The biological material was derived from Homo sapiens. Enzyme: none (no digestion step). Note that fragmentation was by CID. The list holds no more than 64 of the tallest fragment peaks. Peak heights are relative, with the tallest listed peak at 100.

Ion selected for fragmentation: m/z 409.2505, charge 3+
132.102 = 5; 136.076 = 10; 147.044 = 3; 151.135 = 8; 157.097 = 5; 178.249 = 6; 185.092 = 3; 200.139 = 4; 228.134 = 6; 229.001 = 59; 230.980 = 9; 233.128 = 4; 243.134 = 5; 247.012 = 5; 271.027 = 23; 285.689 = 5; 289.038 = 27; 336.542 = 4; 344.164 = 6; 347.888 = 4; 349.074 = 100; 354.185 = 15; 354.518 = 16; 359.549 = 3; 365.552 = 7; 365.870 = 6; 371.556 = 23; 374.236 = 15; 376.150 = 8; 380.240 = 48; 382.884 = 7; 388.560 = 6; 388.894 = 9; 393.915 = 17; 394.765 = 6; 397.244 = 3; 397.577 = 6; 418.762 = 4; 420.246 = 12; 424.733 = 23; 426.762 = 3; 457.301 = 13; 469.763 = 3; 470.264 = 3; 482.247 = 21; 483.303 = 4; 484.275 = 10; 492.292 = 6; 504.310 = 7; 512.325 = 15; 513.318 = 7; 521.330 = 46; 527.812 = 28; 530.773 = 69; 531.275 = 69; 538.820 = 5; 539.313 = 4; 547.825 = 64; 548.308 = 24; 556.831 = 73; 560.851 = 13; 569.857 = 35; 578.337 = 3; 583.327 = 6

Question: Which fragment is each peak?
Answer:
* 132.102 = y1
* 457.301 = y7(2+)
* 521.330 = y8(2+)
* 347.888 = y8(3+)
* 569.857 = y9(2+)
* 380.240 = y9(3+)
* 185.092 = b2
* 426.762 = b7(2+)
* 483.303 = b8(2+)
* 547.825 = b9(2+)
* 243.134 = y2-H2O
* 512.325 = y8-H2O(2+)
* 560.851 = y9-H2O(2+)
* 538.820 = b9-H2O(2+)
* 539.313 = b9-NH3(2+)
* 157.097 = a2

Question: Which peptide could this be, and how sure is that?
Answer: SPQVRRKLEL, 0.99